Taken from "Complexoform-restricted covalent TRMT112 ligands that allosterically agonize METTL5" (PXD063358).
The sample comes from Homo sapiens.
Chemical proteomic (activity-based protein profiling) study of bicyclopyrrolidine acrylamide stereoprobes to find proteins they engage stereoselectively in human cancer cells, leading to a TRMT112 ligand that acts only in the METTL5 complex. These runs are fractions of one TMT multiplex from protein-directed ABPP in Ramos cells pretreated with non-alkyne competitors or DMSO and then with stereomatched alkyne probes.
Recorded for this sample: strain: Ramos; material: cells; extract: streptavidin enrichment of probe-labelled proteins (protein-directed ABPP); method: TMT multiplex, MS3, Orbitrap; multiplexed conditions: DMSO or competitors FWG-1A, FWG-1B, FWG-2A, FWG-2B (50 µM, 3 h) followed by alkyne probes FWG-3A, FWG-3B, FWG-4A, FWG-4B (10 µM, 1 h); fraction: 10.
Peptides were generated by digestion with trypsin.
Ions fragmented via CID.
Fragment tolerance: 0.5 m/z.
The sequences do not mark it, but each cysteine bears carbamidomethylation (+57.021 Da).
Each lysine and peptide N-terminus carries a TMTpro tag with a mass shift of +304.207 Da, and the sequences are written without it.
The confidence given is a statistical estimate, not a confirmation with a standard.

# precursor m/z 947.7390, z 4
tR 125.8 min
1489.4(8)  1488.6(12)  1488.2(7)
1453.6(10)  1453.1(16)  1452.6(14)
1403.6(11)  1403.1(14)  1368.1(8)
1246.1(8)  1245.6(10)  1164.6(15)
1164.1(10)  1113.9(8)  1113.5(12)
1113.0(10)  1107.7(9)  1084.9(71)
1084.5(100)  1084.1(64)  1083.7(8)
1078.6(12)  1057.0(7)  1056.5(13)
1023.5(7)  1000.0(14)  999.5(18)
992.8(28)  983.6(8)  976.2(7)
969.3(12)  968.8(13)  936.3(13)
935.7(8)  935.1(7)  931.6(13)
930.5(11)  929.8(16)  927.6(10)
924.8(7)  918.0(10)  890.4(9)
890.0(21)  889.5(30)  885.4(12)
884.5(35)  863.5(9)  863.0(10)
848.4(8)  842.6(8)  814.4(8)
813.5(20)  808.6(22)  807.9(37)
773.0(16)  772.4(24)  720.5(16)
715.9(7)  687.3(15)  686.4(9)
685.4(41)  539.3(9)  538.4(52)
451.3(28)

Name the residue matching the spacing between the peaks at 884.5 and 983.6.
That is a gap of 99.1, so it matches valine (V) (residue mass 99.1).

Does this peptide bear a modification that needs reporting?
No, nothing to report.

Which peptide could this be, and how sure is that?
LLAETHYQLGLAYGYNSQYDEAVAQFSK (99%)

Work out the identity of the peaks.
[(451.3, "y1 +K"), (538.4, "y2 +S"), (685.4, "y3 +F"), (813.5, "y4 +Q"), (884.5, "y5 +A"), (983.6, "y6 +V"), (687.3, "b9++"), (715.9, "b10++ +G"), (772.4, "b11++ +L"), (807.9, "b12++ +A"), (889.5, "b13++ +Y"), (918.0, "b14++ +G"), (999.5, "b15++ +Y"), (1056.5, "b16++ +N"), (1164.1, "b18++ +SQ"), (1245.6, "b19++ +Y"), (1368.1, "b21++ +DE"), (1403.1, "b22++ +A"), (1453.1, "b23++ +V"), (1488.6, "b24++ +A"), (1078.6, "y16-H2O++"), (539.3, "y2 iso1"), (686.4, "y3 iso1"), (814.4, "y4 iso1"), (885.4, "y5 iso1")]

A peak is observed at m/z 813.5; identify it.
That's y4 at m/z 813.5, in other words the last 4 residues (QFSK), charge 1+.

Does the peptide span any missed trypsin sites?
It has none.

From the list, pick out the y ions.
y1, y2, y3, y4, y5 and y6.